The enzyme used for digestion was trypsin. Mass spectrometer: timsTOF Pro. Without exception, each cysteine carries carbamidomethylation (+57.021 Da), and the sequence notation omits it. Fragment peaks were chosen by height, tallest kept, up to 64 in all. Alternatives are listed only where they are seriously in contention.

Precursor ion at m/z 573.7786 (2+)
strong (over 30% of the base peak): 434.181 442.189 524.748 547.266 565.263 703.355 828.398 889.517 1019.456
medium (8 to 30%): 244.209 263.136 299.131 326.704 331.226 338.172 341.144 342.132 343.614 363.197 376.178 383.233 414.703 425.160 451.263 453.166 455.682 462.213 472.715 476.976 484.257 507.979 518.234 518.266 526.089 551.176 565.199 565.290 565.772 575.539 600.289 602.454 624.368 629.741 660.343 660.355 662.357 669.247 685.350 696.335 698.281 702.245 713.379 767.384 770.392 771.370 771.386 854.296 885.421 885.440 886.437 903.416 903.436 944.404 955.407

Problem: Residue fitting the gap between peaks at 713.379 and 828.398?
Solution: Measured gap 115.019 versus residue mass 115.027: a match to aspartate (D).

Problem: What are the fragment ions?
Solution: 434.181 = y4; 547.266 = y5 +L; 660.355 = y6 +L; 903.436 = y8 +DQ; 600.289 = b5; 713.379 = b6 +L; 828.398 = b7 +D; 414.703 = b7++; 770.392 = y7-H2O; 771.386 = y7-NH3; 885.440 = y8-H2O; 341.144 = b3-H2O; 342.132 = b3-NH3; 696.335 = b6-NH3; 565.263 = precursor-NH3++

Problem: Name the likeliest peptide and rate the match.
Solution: {"KDDQLLDDGK": "95%"}

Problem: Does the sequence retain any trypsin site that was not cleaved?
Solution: Yes, 1: after K1.

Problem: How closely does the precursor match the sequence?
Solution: The deviation from the calculated m/z of 573.7855 is -12.0 ppm.

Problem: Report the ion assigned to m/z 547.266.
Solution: The peak at m/z 547.266 is assigned to y5, which represents the last 5 residues (LDDGK), charge 1+.

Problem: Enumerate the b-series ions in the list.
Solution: b5, b6 and b7.